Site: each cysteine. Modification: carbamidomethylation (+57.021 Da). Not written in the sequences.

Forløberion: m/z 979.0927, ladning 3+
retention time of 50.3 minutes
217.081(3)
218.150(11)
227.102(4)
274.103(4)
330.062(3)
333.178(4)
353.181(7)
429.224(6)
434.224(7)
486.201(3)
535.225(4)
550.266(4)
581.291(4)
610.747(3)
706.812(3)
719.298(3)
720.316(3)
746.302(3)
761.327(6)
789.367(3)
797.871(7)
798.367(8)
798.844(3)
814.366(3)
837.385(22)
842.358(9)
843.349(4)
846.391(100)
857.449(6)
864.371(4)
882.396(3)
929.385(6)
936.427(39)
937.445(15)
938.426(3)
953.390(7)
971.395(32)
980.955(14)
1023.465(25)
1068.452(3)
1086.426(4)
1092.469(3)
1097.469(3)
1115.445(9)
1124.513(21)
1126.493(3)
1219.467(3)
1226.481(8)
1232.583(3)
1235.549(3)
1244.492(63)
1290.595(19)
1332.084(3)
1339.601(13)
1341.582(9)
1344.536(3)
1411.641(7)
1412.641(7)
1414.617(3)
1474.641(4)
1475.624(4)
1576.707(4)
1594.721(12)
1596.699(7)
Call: SADPEGKEDGEEPPGTSQTSPEEFTDAK
Assignment confidence: 0.99
Elemental formula: C121H183N31O54
Calculated monoisotopic mass: 2934.2527 Da
Precursor error: +1.2 ppm
Explained intensity: 65%
Cleavages seen: 15 of 27
Protein: U3 small nucleolar RNA-associated protein 25 homolog (UTP25, Q68CQ4)
Location: 134-161
Species: Homo sapiens
Order not shown by the fragments: S1-D3, P4-E8, G10-E11, P14-T16, P21-E23, A27-K28
What each peak is:
846.391  y16²⁺
1244.492  b12
936.427  y8
1023.465  y9
837.385  y16-H2O²⁺
1124.513  y10
1339.601  y12
1594.721  y15
218.150  y2
1115.445  b11
842.358  b17²⁺
798.367  y15²⁺ isotope
1226.481  b12-H2O
797.871  y15²⁺
353.181  internal-PPGT
434.224  y4
929.385  b9
1576.707  y15-H2O
333.178  y3
274.103  b3
227.102  internal-PE
581.291  y5
814.366  b8
1235.549  y11-NH3
798.844  b16²⁺
217.081  internal-TD

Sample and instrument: The sample was prepared from Homo sapiens. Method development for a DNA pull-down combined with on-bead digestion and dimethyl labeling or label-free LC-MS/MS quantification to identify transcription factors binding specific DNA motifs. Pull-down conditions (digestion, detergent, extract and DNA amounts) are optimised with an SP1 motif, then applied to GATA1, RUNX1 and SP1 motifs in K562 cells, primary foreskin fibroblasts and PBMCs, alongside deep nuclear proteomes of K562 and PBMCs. Recorded for this sample: material: peripheral blood mononuclear cell nuclear extract; treatment: none (nuclear proteome); extract: nuclear extract, FASP digest; method: label-free, SAX fractionation; fraction: SAX pH 3. Method used for fragmentation: HCD.